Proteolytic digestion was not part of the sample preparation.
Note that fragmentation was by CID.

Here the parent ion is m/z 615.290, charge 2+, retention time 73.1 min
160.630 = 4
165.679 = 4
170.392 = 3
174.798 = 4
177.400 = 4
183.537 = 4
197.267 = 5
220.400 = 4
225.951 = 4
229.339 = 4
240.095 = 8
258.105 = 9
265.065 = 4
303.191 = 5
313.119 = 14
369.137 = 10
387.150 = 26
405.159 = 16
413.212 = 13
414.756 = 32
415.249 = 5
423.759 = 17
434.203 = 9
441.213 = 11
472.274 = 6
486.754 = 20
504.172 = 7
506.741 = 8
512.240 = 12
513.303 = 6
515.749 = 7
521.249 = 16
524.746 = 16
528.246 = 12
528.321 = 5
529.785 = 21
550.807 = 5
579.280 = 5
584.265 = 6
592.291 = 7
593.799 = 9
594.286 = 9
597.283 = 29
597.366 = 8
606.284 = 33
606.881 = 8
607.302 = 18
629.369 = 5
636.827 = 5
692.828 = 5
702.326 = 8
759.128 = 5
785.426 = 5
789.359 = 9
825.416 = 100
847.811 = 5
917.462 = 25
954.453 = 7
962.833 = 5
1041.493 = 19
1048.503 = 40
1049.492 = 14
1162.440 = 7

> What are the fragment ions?
y7: 825.42
b10: 1048.50
precursor-H2O²⁺: 606.28
b6-H2O: 597.28
b4-H2O: 387.15
b9: 917.46
y9: 1041.49
b10²⁺: 524.75
y9²⁺: 521.25
b4: 405.16
y2: 313.12
y7²⁺: 413.21
y9-H2O²⁺: 512.24
y4: 528.25
y3: 441.21
int(SSKM): 434.20
b8: 789.36
b3-H2O: 258.11
b7: 702.33
b10-H2O²⁺: 515.75
y8: 954.45
int(PLSSK): 513.30

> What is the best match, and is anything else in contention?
{"STSEPLSSKMY": "99%"}

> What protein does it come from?
Leukosialin (SPN, P16150), residues 35 to 45.